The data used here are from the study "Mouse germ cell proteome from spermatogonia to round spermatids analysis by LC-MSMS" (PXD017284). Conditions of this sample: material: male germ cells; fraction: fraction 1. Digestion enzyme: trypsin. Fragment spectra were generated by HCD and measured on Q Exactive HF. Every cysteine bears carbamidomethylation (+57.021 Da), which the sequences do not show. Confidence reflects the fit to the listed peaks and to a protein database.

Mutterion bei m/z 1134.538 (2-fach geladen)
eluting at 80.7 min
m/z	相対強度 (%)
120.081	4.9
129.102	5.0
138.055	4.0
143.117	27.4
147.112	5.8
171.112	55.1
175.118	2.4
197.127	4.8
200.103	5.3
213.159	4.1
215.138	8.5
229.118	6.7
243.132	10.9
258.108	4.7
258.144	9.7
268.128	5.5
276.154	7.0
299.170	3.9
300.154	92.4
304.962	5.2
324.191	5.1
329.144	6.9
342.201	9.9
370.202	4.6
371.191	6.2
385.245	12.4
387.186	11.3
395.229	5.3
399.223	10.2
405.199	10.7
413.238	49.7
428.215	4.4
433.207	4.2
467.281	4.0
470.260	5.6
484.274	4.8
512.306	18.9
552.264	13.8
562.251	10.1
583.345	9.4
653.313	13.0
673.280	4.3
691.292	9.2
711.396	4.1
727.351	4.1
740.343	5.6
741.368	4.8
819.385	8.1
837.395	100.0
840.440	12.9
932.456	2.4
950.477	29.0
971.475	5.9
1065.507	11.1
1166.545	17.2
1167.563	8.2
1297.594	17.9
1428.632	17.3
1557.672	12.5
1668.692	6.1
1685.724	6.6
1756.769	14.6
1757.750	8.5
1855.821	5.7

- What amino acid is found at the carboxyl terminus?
  Lysine, K.

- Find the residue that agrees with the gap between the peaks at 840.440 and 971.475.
  The gap equals 131.035 and corresponds to methionine (M), which has a residue mass of 131.040.

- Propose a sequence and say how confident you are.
  AVEIVAQEMMTDLPSTFEEK (prob. 0.99)

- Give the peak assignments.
  immonium F at 120.081 | y1-H2O at 129.102 | a2 at 143.117 | y1 at 147.112 | b2 at 171.112 | internal-AQ at 200.103 | internal-IV at 213.159 | internal-EI-CO at 215.138 | internal-VE at 229.118 | internal-EI at 243.132 | internal-QE at 258.108 | y2-H2O at 258.144 | y2 at 276.154 | internal-VAQ at 299.170 | b3 at 300.154 | internal-VEI-H2O at 324.191 | internal-AQE at 329.144 | internal-VEI at 342.201 | a4 at 385.245 | y3-H2O at 387.186 | b4-H2O at 395.229 | internal-LPST at 399.223 | y3 at 405.199 | b4 at 413.238 | internal-VAQE at 428.215 | internal-PSTF at 433.207 | b5 at 512.306 | y4 at 552.264 | internal-PSTFE at 562.251 | b6 at 583.345 | y5 at 653.313 | internal-PSTFEE at 691.292 | b7 at 711.396 | y6 at 740.343 | y7-H2O at 819.385 | y7 at 837.395 | b8 at 840.440 | y8 at 950.477 | b9 at 971.475 | y9 at 1065.507 | y10 at 1166.545 | y11 at 1297.594 | y12 at 1428.632 | y13 at 1557.672 | y14-NH3 at 1668.692 | y14 at 1685.724 | y15 at 1756.769 | y16 at 1855.821

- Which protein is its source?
  Sterol carrier protein 2 (Scp2, P32020), residues 251 to 270.

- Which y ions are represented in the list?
  y1, y2, y3, y4, y5, y6, y7, y8, y9, y10, y11, y12, y13, y14, y15 and y16.